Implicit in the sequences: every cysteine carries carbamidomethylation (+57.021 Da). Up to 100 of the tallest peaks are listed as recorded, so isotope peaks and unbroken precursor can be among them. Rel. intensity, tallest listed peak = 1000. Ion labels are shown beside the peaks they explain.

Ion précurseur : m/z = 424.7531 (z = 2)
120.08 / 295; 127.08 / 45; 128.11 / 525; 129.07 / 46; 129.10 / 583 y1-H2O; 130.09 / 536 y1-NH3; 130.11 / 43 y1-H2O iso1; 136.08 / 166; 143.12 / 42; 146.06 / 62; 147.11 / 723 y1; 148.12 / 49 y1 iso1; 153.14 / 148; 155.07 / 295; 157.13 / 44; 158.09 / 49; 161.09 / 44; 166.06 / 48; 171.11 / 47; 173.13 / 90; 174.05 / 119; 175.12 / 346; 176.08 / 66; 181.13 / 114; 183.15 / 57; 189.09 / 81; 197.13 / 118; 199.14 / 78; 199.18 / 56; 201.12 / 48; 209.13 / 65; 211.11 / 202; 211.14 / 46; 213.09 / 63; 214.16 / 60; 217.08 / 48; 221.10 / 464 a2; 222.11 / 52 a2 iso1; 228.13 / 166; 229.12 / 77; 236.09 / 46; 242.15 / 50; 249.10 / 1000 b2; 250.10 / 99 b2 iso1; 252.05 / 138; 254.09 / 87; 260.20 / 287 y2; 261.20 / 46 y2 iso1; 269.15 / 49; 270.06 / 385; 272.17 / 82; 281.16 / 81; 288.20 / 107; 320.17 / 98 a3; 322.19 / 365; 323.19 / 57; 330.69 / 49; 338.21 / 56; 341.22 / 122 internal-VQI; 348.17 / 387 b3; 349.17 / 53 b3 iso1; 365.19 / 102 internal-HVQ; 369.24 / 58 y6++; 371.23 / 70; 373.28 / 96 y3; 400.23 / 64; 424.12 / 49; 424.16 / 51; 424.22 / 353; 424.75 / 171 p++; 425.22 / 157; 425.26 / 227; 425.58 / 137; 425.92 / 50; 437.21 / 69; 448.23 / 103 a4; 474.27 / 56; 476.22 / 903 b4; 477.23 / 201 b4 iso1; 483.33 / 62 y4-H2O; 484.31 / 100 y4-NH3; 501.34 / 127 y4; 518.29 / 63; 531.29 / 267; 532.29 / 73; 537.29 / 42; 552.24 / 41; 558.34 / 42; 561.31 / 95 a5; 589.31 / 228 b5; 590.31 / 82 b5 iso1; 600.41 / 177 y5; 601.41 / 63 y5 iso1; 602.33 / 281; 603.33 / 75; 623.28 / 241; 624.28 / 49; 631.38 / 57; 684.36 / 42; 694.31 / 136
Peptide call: (pyro)-QHVQILK
Probability correct: 0.99
Could also be: none
PTMs: cyclisation to pyroglutamate on the N-terminus
Formula: C39H65N11O10
Calculated mass: 847.4916 Da
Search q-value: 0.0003
Observed mass: 847.492 Da

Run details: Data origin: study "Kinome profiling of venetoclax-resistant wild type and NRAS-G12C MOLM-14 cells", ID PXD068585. The sample analysed here came from Homo sapiens. Sample details: strain: MOLM-14; material: cells; genotype: NRAS G12C; extract: multiplexed kinase inhibitor bead enrichment. The protease here was trypsin. Run on Q Exactive HF, fragmented with HCD.